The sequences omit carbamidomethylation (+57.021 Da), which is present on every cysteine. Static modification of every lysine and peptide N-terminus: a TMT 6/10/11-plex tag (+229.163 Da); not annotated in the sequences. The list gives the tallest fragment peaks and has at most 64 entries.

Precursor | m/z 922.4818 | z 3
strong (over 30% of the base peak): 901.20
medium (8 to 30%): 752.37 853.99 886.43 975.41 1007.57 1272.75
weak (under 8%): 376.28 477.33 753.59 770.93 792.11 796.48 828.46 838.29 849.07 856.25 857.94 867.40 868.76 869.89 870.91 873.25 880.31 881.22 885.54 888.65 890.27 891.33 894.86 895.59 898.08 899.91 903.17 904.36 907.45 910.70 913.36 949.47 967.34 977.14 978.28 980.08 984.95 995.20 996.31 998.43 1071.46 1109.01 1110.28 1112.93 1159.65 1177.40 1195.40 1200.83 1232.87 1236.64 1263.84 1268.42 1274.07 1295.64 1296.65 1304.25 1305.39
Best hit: AM[Oxidation]TFTAVSEKDDQDGAFTK (almost certain)
Formula: C112[13C]12H196N25[15N]3O40S
Calculated mass: 2764.4198 Da
Share of listed intensity explained: 21%
Bond coverage: 8 of 18
Source protein: Bleomycin hydrolase (BLMH, Q13867)
Location: 373-391
Organism: Homo sapiens
Termini: one end was not made by the enzyme
Marked peaks: y_5+ 752.37, y_10++ 792.11, b_11++ 828.46, y_11++ 856.25, y_6+ 867.40, b_12++ 886.43, y_12++ 899.91, y_7+ 995.20, y_7+ isotope 996.31, b_14++ 1007.57, y_16++ 1109.01, y_8+ 1110.28

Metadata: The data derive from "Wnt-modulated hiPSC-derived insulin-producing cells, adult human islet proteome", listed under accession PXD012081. Sample from Homo sapiens. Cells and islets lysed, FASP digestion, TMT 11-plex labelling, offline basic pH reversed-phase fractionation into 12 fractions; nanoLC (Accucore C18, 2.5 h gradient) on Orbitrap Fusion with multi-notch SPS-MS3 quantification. Recorded for this sample: run type: fraction series; material: hiPSC-derived pancreatic endocrine cells and adult pancreatic islets (mixed in TMT pool); extract: basic pH reversed-phase peptide fraction. Enzyme used for proteolysis: trypsin. Mass spectrometer: Orbitrap Fusion. Fragmentation method: CID. Fragment m/z values are accurate only to about 0.5.